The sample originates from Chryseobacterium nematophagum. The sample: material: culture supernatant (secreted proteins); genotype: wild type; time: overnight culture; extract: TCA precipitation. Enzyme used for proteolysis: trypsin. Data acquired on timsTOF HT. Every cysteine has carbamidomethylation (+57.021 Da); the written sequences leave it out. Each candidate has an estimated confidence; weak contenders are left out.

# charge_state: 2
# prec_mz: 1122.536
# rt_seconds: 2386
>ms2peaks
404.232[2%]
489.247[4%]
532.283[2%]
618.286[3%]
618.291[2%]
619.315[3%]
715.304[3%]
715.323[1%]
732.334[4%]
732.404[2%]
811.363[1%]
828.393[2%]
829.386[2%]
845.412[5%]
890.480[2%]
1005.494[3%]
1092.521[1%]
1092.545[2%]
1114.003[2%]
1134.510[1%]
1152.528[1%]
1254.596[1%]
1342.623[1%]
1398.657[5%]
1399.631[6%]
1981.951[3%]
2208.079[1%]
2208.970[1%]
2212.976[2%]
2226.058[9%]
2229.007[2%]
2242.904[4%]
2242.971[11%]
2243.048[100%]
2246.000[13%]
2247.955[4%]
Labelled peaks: 1399.631 (y14), 845.412 (b7), 732.334 (b6), 489.247 (b4), 619.315 (y6), 715.304 (b6-17), 618.286 (b5), 1005.494 (y10), 1114.003 (p-17^2), 732.404 (y7), 404.232 (y4), 828.393 (b7-17), 532.283 (y5), 890.480 (y9), 1134.510 (b10-18), 1092.521 (y11), 1152.528 (b10), 1342.623 (y13)
Top candidate: FNNIENIGSYSN(deam)GTLSQATGR (secure, 98%)
PTMs: deamidation on N12 | Formula: C94H146N28O36 | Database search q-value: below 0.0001 | Protein: RHS repeat protein (D1632_14120, A0A3M7LB16) | Residues: 250-270 | Taxon: Chryseobacterium nematophagum | Observed mass: 2243.057 Da